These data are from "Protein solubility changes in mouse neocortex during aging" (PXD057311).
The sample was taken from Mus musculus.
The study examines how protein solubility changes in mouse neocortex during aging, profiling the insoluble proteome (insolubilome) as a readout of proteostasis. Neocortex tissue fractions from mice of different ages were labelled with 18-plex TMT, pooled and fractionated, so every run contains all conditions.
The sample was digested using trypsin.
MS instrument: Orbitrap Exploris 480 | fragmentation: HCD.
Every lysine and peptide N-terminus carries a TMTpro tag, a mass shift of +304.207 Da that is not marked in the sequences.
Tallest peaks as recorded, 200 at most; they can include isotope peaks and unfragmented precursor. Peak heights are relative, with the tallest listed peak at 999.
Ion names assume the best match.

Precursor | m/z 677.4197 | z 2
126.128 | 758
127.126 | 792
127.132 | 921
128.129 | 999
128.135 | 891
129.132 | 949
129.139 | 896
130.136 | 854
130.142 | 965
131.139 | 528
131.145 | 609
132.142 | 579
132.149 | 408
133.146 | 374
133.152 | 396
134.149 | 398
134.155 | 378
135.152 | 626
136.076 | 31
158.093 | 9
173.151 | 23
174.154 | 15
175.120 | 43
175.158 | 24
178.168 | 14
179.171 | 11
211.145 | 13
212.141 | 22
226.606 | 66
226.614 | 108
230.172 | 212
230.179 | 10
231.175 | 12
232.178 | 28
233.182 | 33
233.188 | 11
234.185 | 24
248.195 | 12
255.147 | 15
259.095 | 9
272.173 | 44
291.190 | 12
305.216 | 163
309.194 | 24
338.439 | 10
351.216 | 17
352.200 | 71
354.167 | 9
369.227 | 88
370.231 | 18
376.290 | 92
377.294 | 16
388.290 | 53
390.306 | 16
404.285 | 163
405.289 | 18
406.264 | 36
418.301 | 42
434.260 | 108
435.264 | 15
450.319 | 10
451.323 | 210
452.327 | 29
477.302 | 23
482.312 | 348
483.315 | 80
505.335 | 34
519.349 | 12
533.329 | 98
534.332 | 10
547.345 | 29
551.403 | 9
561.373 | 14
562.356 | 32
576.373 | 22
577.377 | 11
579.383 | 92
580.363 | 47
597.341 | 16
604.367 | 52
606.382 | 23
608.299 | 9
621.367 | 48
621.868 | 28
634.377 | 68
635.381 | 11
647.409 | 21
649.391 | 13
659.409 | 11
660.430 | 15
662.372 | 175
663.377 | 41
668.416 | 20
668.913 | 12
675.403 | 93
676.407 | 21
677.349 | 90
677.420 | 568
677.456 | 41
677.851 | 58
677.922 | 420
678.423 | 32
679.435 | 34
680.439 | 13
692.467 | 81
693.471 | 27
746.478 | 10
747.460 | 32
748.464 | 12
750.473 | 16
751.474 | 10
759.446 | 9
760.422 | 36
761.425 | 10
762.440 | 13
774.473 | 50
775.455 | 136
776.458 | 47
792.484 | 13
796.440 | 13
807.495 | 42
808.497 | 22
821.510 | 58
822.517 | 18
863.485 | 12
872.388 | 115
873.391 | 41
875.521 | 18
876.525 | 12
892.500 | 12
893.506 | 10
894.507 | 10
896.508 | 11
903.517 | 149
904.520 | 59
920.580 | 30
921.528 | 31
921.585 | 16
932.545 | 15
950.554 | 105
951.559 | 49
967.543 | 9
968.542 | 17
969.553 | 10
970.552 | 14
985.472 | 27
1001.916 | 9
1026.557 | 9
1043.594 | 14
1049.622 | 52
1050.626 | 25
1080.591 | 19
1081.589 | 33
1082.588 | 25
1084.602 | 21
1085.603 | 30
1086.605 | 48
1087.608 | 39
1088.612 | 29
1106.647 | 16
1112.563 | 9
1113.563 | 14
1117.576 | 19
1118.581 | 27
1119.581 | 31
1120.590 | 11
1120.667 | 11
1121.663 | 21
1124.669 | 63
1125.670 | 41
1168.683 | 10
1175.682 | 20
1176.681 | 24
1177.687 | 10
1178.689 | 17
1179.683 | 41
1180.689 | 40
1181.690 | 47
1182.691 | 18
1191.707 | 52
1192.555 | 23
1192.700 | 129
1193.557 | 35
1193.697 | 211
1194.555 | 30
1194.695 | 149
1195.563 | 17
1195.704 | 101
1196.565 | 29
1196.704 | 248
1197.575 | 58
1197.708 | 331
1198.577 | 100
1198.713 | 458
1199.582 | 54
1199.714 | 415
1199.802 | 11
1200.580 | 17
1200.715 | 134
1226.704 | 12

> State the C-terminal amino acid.
Lysine, written K.

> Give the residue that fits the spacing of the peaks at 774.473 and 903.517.
A residue mass of 129.043, that of glutamate (E), matches the observed gap of 129.044.

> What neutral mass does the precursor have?
1352.825 Da, i.e. (m/z − 1.00728) × 2.

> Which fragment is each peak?
451.323	y1 +K
580.363	y2 +E
679.435	y3 +V
750.473	y4 +A
807.495	y5 +G
920.580	y6 +L
434.260	b1 +E
547.345	b2 +L
604.367	b3 +G
675.403	b4 +A
774.473	b5 +V
903.517	b6 +E
562.356	y2-H2O
406.264	a1
519.349	a2
576.373	a3
647.409	a4
746.478	a5
875.521	a6
668.416	parent-H2O^2+
677.420	parent^2+
305.216	intact tag
126.128	reporter ion
127.126	reporter ion
127.132	reporter ion
128.129	reporter ion
128.135	reporter ion
129.132	reporter ion
129.139	reporter ion
130.136	reporter ion
130.142	reporter ion
131.139	reporter ion
131.145	reporter ion
132.142	reporter ion
132.149	reporter ion
133.146	reporter ion
133.152	reporter ion
134.149	reporter ion
134.155	reporter ion
135.152	reporter ion
435.264	b1 isotope
452.327	y1 isotope
577.377	a3 isotope
668.913	parent-H2O^2+ isotope
676.407	b4 isotope
677.922	parent^2+ isotope
678.423	parent^2+ 2nd isotope
680.439	y3 isotope
751.474	y4 isotope
808.497	y5 isotope
876.525	a6 isotope
904.520	b6 isotope
921.585	y6 isotope

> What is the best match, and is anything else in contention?
ELGAVEK
Confidence in the match: 99%

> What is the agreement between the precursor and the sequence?
Calculated m/z 677.4153 implies an error of +6.5 ppm.

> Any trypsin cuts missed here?
No missed sites.